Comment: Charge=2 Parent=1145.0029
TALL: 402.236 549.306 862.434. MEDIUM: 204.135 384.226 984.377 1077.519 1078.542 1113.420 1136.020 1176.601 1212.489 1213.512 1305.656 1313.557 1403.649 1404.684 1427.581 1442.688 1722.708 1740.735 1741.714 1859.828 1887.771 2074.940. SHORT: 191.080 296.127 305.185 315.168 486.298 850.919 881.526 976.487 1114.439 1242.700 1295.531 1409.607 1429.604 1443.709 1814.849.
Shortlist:
1) VDMEDGAEHEVTNPSEFPTGK 0.99
Mods: none
Calculated mass: 2287.9903 Da
Precursor error: +0.4 ppm
Backbone bonds with an ion: 12 of 20
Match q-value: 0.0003
Taxon: Streptomyces rimosus
Observed mass: 2287.991 Da
What each peak is: [(204.135, "y2"), (305.185, "y3"), (315.168, "int(VTN)"), (384.226, "y4-H2O"), (402.236, "y4"), (549.306, "y5"), (862.434, "y8"), (976.487, "y9"), (984.377, "b9"), (1077.519, "y10"), (1113.420, "b10"), (1136.020, "parent-H2O 2+"), (1176.601, "y11"), (1212.489, "b11"), (1295.531, "b12-H2O"), (1305.656, "y12"), (1313.557, "b12"), (1427.581, "b13"), (1442.688, "y13"), (1722.708, "b16-H2O"), (1740.735, "b16"), (1814.849, "y17"), (1887.771, "b17"), (2074.940, "y19")]

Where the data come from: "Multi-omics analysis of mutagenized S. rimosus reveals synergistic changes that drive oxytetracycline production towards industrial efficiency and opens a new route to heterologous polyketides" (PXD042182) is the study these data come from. The sample material stems from Streptomyces rimosus subsp. rimosus. Peptides were produced with trypsin as the protease. Recorded on Q Exactive HF. Fragment peaks have been charge-reduced to 1+ wherever their charge could be determined.